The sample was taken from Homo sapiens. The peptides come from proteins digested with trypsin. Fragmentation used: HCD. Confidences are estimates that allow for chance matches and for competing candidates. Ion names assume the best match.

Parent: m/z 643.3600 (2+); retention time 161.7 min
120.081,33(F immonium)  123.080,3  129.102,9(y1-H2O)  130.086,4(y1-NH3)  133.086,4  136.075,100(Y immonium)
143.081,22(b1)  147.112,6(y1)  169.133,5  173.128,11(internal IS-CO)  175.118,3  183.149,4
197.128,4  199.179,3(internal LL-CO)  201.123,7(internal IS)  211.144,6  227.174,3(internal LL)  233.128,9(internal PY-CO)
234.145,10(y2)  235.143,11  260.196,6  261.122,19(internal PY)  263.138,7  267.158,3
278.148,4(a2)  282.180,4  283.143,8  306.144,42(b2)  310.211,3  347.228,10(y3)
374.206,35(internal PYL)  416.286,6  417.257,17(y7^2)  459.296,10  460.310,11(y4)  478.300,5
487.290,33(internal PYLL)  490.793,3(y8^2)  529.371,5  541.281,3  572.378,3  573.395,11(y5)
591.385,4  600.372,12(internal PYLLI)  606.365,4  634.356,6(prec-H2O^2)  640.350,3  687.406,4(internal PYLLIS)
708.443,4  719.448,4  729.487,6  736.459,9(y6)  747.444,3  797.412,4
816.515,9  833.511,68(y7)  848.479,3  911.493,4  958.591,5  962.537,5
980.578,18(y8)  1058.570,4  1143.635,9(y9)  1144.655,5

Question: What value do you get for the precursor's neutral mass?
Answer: Evaluating 2 × (m/z − 1.00728) gives 1284.705 Da.

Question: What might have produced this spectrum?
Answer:
1) [+43.0058]-VYFPYLLISK: 0.99